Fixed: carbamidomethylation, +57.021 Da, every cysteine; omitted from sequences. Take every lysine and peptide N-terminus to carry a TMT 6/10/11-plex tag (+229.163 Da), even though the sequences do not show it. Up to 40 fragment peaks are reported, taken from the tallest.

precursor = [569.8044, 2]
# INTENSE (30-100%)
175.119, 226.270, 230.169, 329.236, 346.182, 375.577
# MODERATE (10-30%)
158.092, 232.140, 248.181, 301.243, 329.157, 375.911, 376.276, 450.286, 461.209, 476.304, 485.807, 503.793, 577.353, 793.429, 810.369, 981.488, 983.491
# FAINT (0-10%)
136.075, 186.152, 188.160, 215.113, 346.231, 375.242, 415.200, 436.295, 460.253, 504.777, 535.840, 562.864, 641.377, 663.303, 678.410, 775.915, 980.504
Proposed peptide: VFTTN(+0.98)NGR, 99%
Modified residues: deamidation on N5 | Molecular formula: C46[13C]4H80N13[15N]O16 | Calculated mass: 1137.5981 Da | Mass error: -3.4 ppm | Intensity explained: 60% | Residues the ladder does not order: none
Fragment annotation:
  158.09 y1-NH3
  175.12 y1
  215.11 y2-NH3
  230.17 intact tag
  232.14 y2
  301.24 a1
  329.16 y3-NH3
  329.24 b1
  346.18 y3
  461.21 y4
  476.30 b2
  577.35 b3
  663.30 y6
  678.41 b4
  793.43 b5
  810.37 y7

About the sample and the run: Taxon: Homo sapiens. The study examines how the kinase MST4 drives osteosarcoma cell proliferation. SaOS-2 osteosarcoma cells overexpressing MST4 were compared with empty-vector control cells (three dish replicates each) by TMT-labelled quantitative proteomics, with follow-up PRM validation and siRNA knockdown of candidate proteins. Recorded for this sample: strain: SaOS-2; material: osteosarcoma cells; tmt mix: MST4 overexpression and empty vector control, three replicates each. The proteins were cleaved with trypsin. Setup: Orbitrap Fusion, HCD.